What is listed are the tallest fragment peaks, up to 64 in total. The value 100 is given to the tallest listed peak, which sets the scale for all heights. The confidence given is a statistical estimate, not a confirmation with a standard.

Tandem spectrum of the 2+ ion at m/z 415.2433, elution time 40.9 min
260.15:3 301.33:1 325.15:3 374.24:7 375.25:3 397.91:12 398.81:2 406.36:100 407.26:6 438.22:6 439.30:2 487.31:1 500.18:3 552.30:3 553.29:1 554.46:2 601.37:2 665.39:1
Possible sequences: {"EVNLNIK": "99%"}
Chemical formula: C36H64N10O12; Monoisotopic mass: 828.4705 Da; Precursor error: +1.8 ppm; Explained intensity: 79%; Bonds covered: 3 of 6; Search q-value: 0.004
Explained peaks:
* 260.15 = y2
* 325.15 = b3-H2O
* 374.24 = y3
* 406.36 = precursor-H2O++
* 438.22 = b4-H2O
* 552.30 = b5-H2O
* 601.37 = y5
* 665.39 = b6-H2O

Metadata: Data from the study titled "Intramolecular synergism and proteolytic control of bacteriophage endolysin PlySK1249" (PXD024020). Organisms in this study: Streptococcus agalactiae FSL S3-026 and Streptococcus dysgalactiae subsp. equisimilis SK1249. For digestion, trypsin was used. Fragments were measured at unit resolution, so match them within 0.5 m/z.